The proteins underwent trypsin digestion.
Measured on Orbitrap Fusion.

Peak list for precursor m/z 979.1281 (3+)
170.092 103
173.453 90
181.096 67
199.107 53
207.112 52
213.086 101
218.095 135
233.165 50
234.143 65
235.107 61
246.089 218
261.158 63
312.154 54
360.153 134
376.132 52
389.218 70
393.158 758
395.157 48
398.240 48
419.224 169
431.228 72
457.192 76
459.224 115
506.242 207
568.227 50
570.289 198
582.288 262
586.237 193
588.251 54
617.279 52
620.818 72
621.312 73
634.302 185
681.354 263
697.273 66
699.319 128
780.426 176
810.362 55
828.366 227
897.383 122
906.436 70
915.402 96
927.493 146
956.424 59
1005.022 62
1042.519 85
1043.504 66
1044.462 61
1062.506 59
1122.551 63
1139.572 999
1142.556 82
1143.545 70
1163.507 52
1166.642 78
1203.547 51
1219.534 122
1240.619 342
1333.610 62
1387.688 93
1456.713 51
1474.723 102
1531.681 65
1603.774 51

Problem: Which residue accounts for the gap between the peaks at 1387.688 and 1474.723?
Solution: The distance between the peaks is 87.035, which fits the residue mass of serine (S), 87.032.

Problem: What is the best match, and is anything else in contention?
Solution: NMFIQPTEEELESFTPDFVVYNASK [0.99]

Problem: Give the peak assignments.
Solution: 181.096 [internal PT-H2O]; 199.107 [internal PT]; 207.112 [internal SF-CO]; 213.086 [internal PD]; 218.095 [a2]; 233.165 [internal FI-CO]; 234.143 [y2]; 235.107 [internal SF]; 246.089 [b2]; 261.158 [internal FI]; 360.153 [internal PDF]; 376.132 [b3-NH3]; 389.218 [internal FIQ]; 393.158 [b3]; 419.224 [y4]; 457.192 [internal PTEE]; 459.224 [internal PDFV]; 506.242 [b4]; 570.289 [y10^2+]; 582.288 [y5]; 586.237 [internal PTEEE]; 617.279 [b5-NH3]; 620.818 [y11^2+]; 634.302 [b5]; 681.354 [y6]; 699.319 [internal PTEEEL]; 780.426 [y7]; 927.493 [y8]; 1042.519 [y9]; 1122.551 [y10-NH3]; 1139.572 [y10]; 1219.534 [b10]; 1240.619 [y11]; 1387.688 [y12]; 1456.713 [y13-H2O]; 1474.723 [y13]; 1603.774 [y14]

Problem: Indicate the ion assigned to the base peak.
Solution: For m/z 1139.572, the assignment is y10: the last 10 residues (PDFVVYNASK), charge 1+.

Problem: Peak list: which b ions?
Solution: b2, b3, b4, b5 and b10.

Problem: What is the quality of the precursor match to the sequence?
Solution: The expected m/z is 979.1284, making the error -0.3 ppm.

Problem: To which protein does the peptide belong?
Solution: Phosphoenolpyruvate carboxykinase (ATP) (pckA, C0D045, [Clostridium] asparagiforme), residues 143 to 167.